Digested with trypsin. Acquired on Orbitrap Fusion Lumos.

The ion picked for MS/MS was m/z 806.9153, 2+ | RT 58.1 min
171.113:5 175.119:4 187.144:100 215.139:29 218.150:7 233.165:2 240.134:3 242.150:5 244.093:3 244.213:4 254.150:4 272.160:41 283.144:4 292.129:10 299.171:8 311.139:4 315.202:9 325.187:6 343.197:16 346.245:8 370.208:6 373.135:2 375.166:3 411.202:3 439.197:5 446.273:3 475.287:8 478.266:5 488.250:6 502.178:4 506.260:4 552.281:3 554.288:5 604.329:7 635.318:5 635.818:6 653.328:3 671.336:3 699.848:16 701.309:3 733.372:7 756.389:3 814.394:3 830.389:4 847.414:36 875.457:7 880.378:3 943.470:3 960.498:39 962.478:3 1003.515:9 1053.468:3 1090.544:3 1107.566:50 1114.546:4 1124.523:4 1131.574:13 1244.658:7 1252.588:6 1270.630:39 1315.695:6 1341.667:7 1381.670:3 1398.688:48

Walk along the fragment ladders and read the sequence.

The precursor has m/z 806.9153 and charge 2+, which gives a neutral mass of 1611.816 Da.

y ions read from the C-terminal end; the starting point is water plus a proton (19.018):
y2 218.150: +199.132 = possibly A + K
y3 346.245: +128.095 = K
y4 475.287: +129.042 = E
y5 604.329: +129.042 = E
y6 733.372: +129.043 = E
y7 847.414: +114.042 = N
y8 960.498: +113.084 = L/I
y9 1107.566: +147.068 = F
y10 1270.630: +163.064 = Y
y11 1341.667: +71.037 = A
y12 1398.688: +57.021 = G
From the last y ion up to MH+: 214.14 = possibly L/I + T

b series, N-terminal residue first, counted from a proton (1.007):
b2 215.139: +214.132 = possibly L/I + T
b3 272.160: +57.021 = G
b4 343.197: +71.037 = A
b5 506.260: +163.063 = Y
b6 653.328: +147.068 = F

That gives [214.132 Da]GAYFLNEEEK[199.132 Da]; these steps do not settle the rest. I and L are not distinguished.

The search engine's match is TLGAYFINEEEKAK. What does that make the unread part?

214.132 = TL (calculated 214.132)
199.132 = AK (calculated 199.132)
Peptide mass: 1611.814 Da (calculated).

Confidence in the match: 0.99
Fragment assignments: [(171.113, "int. LG"), (187.144, "a2"), (215.139, "b2"), (218.150, "y2"), (242.150, "int. LGA"), (244.093, "int. NE"), (254.150, "b3-18"), (272.160, "b3"), (283.144, "int. YF-28"), (292.129, "int. GAY"), (311.139, "int. YF"), (315.202, "a4"), (325.187, "b4-18"), (343.197, "b4"), (346.245, "y3"), (373.135, "int. NEE"), (439.197, "int. GAYF"), (475.287, "y4"), (478.266, "a5"), (488.250, "b5-18"), (502.178, "int. NEEE"), (506.260, "b5"), (554.288, "y9^2"), (604.329, "y5"), (635.318, "b6-18"), (635.818, "y10^2"), (653.328, "b6"), (671.336, "y11^2"), (699.848, "y12^2"), (733.372, "y6"), (756.389, "y13^2"), (830.389, "y7-17"), (847.414, "y7"), (943.470, "y8-17"), (960.498, "y8"), (1090.544, "y9-17"), (1107.566, "y9"), (1270.630, "y10"), (1341.667, "y11"), (1381.670, "y12-17"), (1398.688, "y12")]